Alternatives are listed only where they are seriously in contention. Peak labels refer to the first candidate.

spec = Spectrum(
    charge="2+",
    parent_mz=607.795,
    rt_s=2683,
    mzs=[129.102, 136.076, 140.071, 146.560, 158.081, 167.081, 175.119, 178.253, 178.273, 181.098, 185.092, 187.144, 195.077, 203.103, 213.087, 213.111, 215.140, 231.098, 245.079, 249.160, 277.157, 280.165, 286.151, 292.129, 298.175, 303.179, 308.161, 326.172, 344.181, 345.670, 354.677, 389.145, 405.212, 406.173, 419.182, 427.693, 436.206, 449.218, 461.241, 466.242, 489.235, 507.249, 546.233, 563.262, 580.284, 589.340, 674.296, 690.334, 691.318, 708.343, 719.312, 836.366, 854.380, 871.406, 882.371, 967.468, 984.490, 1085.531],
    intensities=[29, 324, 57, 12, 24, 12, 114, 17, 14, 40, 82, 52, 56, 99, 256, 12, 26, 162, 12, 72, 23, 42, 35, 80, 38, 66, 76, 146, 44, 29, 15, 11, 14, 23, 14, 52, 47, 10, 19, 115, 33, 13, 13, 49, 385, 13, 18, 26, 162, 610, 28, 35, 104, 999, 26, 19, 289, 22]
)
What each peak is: y1 +R 175.119, y2 +Q 303.179, y3 +Y 466.242, y4 +N 580.284, y5 +Q 708.343, y5++ 354.677, y6 +Y 871.406, y6++ 436.206, y7 +I 984.490, y8 +T 1085.531, b2 +ET 231.098, b3 +I 344.181, b4 +Y 507.249, y2-NH3 286.151, y3-NH3 449.218, y4-NH3 563.262, y5-NH3 691.318, y6-NH3 854.380, y6-NH3++ 427.693, y7-NH3 967.468, b2-H2O 213.087, b3-H2O 326.172, b4-H2O 489.235, a2 203.103, int. TI-CO 187.144, int. TI 215.140, int. IY-CO 249.160, int. IY 277.157, int. YQ 292.129, int. IYQ 405.212, int. YQN 406.173, imm(Y) 136.076
Shortlist:
1. ETIYQNYQR: confident, 99%
Mods: none | Protein match: DNA replication licensing factor MCM2 (MCM2, P49736) | Residues: 367-375 | Organism: Homo sapiens | Observed mass: 1213.575 Da | Order not fixed by the main ion series: none

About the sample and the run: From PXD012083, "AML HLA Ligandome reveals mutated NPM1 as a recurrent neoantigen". Sample from Homo sapiens. Experimental condition: clinical group: acute myeloid leukemia; extract: HLA-bound peptides (immunoprecipitation). Peptides analyzed as is, no protease digest. The data were collected using HCD fragmentation.